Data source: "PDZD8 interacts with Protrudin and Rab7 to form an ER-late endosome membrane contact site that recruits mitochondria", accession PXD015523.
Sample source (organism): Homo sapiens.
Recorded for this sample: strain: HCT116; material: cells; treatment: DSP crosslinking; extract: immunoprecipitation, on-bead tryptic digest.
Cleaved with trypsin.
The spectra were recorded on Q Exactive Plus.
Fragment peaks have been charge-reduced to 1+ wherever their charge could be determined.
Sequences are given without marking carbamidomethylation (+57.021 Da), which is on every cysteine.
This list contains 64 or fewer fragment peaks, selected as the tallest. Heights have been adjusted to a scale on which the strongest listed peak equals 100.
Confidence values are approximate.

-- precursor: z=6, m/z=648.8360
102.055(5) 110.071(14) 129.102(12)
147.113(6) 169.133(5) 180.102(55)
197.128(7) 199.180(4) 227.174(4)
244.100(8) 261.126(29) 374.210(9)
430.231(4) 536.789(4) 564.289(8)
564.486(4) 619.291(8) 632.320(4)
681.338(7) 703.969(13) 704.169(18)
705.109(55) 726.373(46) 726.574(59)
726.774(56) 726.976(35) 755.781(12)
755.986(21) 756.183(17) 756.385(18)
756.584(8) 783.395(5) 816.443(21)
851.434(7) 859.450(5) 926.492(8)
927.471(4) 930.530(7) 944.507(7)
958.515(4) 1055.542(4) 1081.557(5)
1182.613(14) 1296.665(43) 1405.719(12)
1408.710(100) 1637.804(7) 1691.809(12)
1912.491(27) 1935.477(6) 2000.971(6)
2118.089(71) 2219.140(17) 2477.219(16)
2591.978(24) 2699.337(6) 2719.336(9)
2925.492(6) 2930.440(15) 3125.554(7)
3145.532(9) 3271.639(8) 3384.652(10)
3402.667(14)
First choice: LM[+15.9949]LLEKDVNPGGKEETPGQRPAVTETHQLAELNEK [99%]
Mods: oxidation on M2
Molecular formula: C166H275N47O58S
Theoretical neutral mass: 3886.9735 Da
Intensity explained: 45%
From protein: Serine/arginine repetitive matrix protein 2 (SRRM2, Q9UQ35)
Taxon: Homo sapiens
Order not shown by the fragments: L1-M2, L4-D7, G11-K13, P17-A22, V23-E25, L29-A30, E31-E34
Peak identities: 1408.710 y26(2+) | 2118.089 y19 | 1296.665 p(3+) | 261.126 b2 | 816.443 y7 | 756.385 y13(2+) | 2219.140 y20 | 2477.219 y22 | 2930.440 y27 | 1182.613 y10 | 110.071 immonium H | 129.102 y1-H2O | 3384.652 y31-NH3 | 2719.336 y25 | 374.210 b3 | 926.492 y8-H2O | 944.507 y8 | 197.128 b2-CH4SO | 930.530 a8 | 147.113 y1 | 859.450 b7 | 102.055 immonium E | 783.395 y21(3+) | 1081.557 y9 | 430.231 b7(2+) | 958.515 b8 | 536.789 b9(2+) | 632.320 y5 | 927.471 y8-NH3 | 1055.542 b9-NH3